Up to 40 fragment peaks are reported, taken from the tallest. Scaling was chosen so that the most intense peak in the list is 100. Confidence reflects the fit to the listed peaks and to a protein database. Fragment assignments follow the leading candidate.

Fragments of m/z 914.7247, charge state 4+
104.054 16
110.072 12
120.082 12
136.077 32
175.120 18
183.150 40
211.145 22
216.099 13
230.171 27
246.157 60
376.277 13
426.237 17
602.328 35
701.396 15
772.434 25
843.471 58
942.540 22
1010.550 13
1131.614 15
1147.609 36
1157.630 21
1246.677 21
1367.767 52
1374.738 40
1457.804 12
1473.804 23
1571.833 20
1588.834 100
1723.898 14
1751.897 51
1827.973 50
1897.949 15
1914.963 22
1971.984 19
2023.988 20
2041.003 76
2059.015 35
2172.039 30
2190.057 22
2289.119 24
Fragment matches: [(1588.834, "b12"), (2041.003, "b16-H2O"), (246.157, "y2"), (843.471, "y9"), (1367.767, "y14"), (1751.897, "b13"), (183.150, "PI-CO internal"), (1374.738, "b10"), (1147.609, "b8"), (2059.015, "b16"), (602.328, "y6"), (136.077, "imm. Y"), (2172.039, "b17-H2O"), (230.171, "cleaved tag"), (772.434, "y8"), (2289.119, "b18"), (1473.804, "b11"), (2190.057, "b17"), (211.145, "PI internal"), (1914.963, "b14"), (942.540, "y10"), (1157.630, "y12"), (1246.677, "b9"), (1971.984, "b15"), (175.120, "y1"), (426.237, "PISQ internal"), (104.054, "imm. M"), (701.396, "y7"), (1897.949, "b14-NH3"), (1723.898, "a13"), (216.099, "SQ internal"), (110.072, "imm. H")]
Likeliest peptide: (tmt)-AH(ox)TGLLDH(cam)VQVDYYGSMVPISQVAAVGLADAR (confidence 40%)
Precursor neutral mass: 3654.870 Da

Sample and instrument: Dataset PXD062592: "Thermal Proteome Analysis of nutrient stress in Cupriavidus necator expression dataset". Organism(s): Cupriavidus necator H16. The proteins had been digested by trypsin. The instrument was Q Exactive. Processing: isotope clusters collapsed and converted to charge 1; other peaks left as measured.